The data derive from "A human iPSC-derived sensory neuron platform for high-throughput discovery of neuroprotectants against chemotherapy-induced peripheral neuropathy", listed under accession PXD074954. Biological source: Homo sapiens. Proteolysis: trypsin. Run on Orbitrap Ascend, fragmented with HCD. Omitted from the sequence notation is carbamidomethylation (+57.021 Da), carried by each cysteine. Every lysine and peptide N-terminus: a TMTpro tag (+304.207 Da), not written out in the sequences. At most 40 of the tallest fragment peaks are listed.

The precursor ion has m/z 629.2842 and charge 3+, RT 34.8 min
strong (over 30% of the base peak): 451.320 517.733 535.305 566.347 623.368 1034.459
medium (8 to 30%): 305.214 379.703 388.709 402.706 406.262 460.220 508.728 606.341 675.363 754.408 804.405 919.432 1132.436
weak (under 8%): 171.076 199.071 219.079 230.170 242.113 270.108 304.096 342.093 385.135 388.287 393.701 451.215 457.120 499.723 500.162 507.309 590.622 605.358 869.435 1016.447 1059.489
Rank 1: TEAS(ph)EDDMGDK
Assignment confidence: very strong
Error: -0.1 ppm
Explained intensity: 63%
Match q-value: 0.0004
Taxon: Homo sapiens
Order not shown by the fragments: S4-D6
Labelled peaks:
623.368,y3
1034.459,b7-H3PO4
451.320,y1
535.305,b2
566.347,y2
406.262,b1
1132.436,b7
606.341,b3
919.432,b6-H3PO4
754.408,y4
804.405,b5-H3PO4
675.363,b4-H3PO4
305.214,intact tag
605.358,y3-H2O
869.435,y5
507.309,a2
304.096,internal DMG